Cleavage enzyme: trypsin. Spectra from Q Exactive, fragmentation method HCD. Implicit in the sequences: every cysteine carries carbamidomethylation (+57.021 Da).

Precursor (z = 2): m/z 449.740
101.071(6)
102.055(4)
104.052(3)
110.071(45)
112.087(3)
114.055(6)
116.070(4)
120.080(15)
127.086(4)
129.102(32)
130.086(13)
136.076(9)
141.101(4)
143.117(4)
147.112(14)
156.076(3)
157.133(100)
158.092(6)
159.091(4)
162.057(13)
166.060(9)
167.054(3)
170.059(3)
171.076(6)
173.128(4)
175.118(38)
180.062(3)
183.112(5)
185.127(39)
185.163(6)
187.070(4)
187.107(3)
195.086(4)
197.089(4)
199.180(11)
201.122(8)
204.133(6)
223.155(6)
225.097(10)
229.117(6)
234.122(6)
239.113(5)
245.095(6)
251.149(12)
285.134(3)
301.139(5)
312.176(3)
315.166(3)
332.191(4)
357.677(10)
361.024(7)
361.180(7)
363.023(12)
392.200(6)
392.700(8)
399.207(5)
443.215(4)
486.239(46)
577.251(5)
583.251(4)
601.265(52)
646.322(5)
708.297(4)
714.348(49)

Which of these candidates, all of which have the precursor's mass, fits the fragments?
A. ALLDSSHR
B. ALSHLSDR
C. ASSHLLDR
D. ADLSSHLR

A, that is, ALLDSSHR.

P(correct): 0.99
Fragment annotation: 175.12 y1, 312.18 y2, 399.21 y3, 486.24 y4, 601.27 y5, 301.14 y5(2+), 714.35 y6, 357.68 y6(2+), 185.13 b2, 158.09 y1-NH3, 583.25 y5-H2O, 157.13 a2, 201.12 int(LD-CO), 225.10 int(SH), 229.12 int(LD), 110.07 Imm-H, 112.09 Imm-R-NH3